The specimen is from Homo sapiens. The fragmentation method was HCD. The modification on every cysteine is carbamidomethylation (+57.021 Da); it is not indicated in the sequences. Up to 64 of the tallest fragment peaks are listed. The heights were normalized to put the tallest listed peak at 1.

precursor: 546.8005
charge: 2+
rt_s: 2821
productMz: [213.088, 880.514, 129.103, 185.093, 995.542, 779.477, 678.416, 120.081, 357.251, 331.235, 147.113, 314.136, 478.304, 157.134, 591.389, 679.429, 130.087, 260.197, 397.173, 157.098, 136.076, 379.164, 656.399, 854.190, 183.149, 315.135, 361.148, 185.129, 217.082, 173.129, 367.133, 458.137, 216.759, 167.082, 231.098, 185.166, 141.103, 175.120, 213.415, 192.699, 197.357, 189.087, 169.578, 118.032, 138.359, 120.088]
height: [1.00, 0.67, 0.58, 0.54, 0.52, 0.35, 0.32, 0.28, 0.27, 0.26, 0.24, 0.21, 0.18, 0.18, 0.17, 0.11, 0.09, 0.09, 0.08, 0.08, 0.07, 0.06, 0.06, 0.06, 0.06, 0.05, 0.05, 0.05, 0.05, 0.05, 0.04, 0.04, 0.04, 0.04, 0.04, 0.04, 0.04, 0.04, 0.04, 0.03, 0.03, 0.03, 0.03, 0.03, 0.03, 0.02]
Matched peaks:
- 147.113: y1 +K
- 260.197: y2 +L
- 331.235: y3 +A
- 478.304: y4 +F
- 591.389: y5 +I
- 678.416: y6 +S
- 880.514: y8 +TT
- 995.542: y9 +D
- 213.088: b2 +PD
- 314.136: b3 +T
- 129.103: y1-H2O
- 130.087: y1-NH3
- 397.173: b4-H2O
- 185.093: a2
- 157.134: int(AL-CO)
- 185.129: int(AL)
- 189.087: int(TS)
- 217.082: int(DT)
- 120.081: Imm-F
Best match: PDTTSIFALK (very high, 99%)
Modifications: none
Elemental formula: C50H81N11O16
Calculated monoisotopic mass: 1091.5863 Da
Precursor error: +0.2 ppm
From protein: Cyclin-dependent kinase 16 (CDK16, Q00536)
Position in protein: 457-466
Protein's organism: Homo sapiens
Stretches of unproven order: none